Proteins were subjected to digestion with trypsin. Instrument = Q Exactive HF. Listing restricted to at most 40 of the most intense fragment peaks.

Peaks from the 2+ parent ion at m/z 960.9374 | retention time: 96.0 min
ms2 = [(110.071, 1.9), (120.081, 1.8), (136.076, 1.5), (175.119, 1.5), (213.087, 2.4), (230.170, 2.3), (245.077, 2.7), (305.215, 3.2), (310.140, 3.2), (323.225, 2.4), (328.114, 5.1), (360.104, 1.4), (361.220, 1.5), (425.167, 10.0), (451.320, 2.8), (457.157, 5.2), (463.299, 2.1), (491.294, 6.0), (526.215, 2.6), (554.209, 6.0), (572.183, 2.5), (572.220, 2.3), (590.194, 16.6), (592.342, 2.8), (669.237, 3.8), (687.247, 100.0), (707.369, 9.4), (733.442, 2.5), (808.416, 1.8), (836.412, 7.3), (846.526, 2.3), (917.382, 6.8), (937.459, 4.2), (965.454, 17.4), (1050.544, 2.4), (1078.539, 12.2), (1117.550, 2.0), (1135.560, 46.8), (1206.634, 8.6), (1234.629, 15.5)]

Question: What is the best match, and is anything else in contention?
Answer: (tmtpro)-WTDEELGVPPDDED
Conf.: 99%
Alternatives: none found

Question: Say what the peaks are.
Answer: 687.247 (y6); 1135.560 (b7); 965.454 (b5); 590.194 (y5); 1234.629 (b8); 1078.539 (b6); 425.167 (internal PPDD); 707.369 (b3); 1206.634 (a8); 836.412 (b4); 554.209 (internal PPDDE); 491.294 (b1); 457.157 (internal PDDE); 328.114 (internal PDD); 937.459 (a5); 669.237 (y6-H2O); 305.215 (whole tag); 310.140 (internal PPD); 592.342 (b2); 245.077 (y2-H2O); 572.183 (y5-H2O); 1050.544 (a6); 213.087 (internal PD); 463.299 (a1); 1117.550 (b7-H2O); 808.416 (a4); 360.104 (y3-H2O)